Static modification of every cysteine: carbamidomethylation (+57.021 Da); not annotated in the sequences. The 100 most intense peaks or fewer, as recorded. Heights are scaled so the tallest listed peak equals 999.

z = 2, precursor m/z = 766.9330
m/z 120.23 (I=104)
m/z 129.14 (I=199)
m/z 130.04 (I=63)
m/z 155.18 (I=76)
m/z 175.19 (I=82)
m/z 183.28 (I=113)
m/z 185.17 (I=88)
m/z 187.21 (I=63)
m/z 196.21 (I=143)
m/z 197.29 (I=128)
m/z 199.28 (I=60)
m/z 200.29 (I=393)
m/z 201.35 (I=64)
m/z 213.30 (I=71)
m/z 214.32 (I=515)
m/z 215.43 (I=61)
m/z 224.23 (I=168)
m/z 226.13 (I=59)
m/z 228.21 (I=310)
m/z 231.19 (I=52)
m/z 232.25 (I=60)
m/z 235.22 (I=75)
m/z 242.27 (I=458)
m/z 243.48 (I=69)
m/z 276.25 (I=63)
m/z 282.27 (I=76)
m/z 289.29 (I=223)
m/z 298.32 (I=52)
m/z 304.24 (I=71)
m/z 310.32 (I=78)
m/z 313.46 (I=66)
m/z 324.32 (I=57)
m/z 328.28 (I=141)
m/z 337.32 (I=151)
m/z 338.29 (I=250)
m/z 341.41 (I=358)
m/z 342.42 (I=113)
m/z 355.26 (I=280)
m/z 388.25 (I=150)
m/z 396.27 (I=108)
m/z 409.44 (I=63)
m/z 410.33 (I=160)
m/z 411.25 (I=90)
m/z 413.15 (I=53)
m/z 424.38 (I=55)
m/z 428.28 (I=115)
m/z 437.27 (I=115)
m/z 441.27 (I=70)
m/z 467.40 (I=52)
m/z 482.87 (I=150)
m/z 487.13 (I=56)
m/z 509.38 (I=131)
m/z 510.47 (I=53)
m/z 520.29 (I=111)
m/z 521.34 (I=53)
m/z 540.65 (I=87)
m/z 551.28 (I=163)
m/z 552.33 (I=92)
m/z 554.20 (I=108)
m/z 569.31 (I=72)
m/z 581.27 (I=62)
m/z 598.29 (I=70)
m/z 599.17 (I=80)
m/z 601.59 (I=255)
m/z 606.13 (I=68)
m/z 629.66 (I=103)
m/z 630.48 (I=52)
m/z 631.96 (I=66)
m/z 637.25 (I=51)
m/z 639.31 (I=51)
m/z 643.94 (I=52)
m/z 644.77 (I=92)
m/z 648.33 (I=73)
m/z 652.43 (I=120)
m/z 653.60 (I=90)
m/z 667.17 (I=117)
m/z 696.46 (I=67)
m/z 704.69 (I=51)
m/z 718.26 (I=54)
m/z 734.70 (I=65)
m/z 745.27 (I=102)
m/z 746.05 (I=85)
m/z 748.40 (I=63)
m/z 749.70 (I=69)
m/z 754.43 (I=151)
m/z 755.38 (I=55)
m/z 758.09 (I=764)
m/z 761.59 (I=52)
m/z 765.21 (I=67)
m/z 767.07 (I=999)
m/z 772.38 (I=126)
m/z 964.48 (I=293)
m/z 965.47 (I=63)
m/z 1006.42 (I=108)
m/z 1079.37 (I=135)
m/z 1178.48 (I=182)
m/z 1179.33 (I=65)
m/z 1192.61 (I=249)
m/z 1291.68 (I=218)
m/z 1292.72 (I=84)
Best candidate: NLLSVAYK[Carbamyl]NVVGGR 90%
PTMs: carbamylation on K8
Elemental formula: C67H113N21O20
Precursor mass error: +2.9 ppm
Backbone bonds with an ion: 10 of 13
Protein match: 14-3-3 protein theta (Ywhaq, P68254)
Order taken from the database: N1-L2, V5-A6, N9-V10
Peak assignments: 175.19 y(1), 200.29 a(2), 214.32 y(2)-H2O, 228.21 b(2), 232.25 y(2), 289.29 y(3), 313.46 a(3), 324.32 b(3)-NH3, 341.41 b(3), 388.25 y(4), 410.33 b(4)-H2O, 428.28 b(4), 509.38 b(5)-H2O, 581.27 b(6)-NH3, 598.29 b(6), 601.59 y(6), 758.09 precursor-H2O²⁺, 761.59 b(7), 772.38 y(7), 1192.61 y(11)

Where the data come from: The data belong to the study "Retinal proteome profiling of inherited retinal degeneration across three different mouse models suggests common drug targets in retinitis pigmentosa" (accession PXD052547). The sample analysed here came from Mus musculus. The study profiles the retinal proteome of three inherited retinal degeneration mouse models (rd10, RhoP23H/WT and Rpe65 knockout) against age- and sex-matched wild-type mice to find shared disease pathways and drug targets in retinitis pigmentosa. Cohorts were raised at two institutions and measured in three facilities with data-dependent or data-independent acquisition. The runs here are P23H heterozygous retinas from one data-dependent acquisition cohort. Conditions of this sample: material: retina; genotype: RhoP23H/WT heterozygous; health: retinitis pigmentosa model (autosomal dominant). Proteolytic enzyme: trypsin. Measured on Orbitrap Fusion Lumos (HCD). Expect fragment mass errors of up to 0.5 m/z.